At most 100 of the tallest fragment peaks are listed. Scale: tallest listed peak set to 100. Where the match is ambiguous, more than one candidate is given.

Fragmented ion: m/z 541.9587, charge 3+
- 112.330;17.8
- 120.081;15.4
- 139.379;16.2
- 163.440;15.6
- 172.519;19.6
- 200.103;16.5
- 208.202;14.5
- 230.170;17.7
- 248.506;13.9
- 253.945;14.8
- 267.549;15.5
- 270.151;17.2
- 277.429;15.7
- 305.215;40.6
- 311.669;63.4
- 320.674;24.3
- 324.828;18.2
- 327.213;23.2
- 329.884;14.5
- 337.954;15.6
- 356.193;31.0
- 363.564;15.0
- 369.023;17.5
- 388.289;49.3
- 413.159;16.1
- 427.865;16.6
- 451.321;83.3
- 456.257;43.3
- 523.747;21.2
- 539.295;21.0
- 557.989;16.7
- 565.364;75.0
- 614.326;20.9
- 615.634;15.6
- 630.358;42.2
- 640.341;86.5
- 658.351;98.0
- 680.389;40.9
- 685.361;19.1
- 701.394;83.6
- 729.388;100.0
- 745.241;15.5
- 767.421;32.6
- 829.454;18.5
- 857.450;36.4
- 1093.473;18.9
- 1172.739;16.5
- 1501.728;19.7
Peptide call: RAVETTAQSDNK(tmtpro) (99%)
Modified residues: a TMTpro tag on K12
Formula: C60[13C]7H115N19[15N]2O25
Theoretical neutral mass: 1622.8549 Da
Precursor mass error: -0.4 ppm
Share of listed intensity explained: 62%
Bond coverage: 8 of 11
Neutral mass: 1622.854 Da
Order taken from the database: R1-V3
Explained peaks:
729.388 b7
658.351 b6
640.341 b6-18
701.394 a7
451.321 y1
565.364 y2
456.257 b4
630.358 a6
680.389 y3
305.215 tag ion
857.450 b8
767.421 y4
356.193 b7-18^2
320.674 b6-18^2
327.213 b3
539.295 b5-18
829.454 a8
270.151 b5-18^2
200.103 AQ internal

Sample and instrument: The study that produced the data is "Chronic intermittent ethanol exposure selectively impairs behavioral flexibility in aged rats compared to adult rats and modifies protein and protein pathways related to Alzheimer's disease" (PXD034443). The sample under study is from Rattus norvegicus. Recorded for this sample: material: hippocampus; time: young adult (8 weeks old at start); tmt mix: ethanol gavage and water gavage rats; fraction: 5. Digested with trypsin. Acquisition was done on Q Exactive HF.